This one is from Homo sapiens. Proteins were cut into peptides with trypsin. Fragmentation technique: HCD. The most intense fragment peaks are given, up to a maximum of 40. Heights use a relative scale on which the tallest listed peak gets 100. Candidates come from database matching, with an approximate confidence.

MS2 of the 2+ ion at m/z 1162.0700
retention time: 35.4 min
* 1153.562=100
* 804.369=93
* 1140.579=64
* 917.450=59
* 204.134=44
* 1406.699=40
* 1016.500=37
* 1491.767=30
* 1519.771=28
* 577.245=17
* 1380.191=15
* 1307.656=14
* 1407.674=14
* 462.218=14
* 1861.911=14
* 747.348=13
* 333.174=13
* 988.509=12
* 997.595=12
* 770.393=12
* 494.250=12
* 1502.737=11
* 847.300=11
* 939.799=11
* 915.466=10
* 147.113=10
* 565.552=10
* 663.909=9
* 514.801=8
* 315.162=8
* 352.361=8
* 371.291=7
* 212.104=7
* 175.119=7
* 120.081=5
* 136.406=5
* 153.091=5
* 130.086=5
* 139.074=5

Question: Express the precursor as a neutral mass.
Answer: 2322.125 Da, calculated as (m/z − 1.00728) × 2.

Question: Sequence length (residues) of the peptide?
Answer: Peptide length = 19 residues.

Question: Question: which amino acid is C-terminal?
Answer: Lysine, written K.

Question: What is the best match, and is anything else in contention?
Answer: (carb)-RFFPYYVYNIIGGLDEEGK [almost certain, 99%]

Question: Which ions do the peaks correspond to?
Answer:
- 120.081: imm F
- 130.086: y1-NH3
- 147.113: y1
- 204.134: y2
- 315.162: y3-H2O
- 333.174: y3
- 462.218: y4
- 494.250: b3
- 577.245: y5
- 747.348: y7
- 804.369: y8
- 917.450: y9
- 1016.500: b7
- 1153.562: parent-NH3(2+)
- 1307.656: y12
- 1406.699: b10
- 1491.767: a11
- 1502.737: b11-NH3
- 1519.771: b11
- 1861.911: b15

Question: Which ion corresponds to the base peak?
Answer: At m/z 1153.562: parent-NH3(2+), corresponding to the whole peptide after loss of ammonia.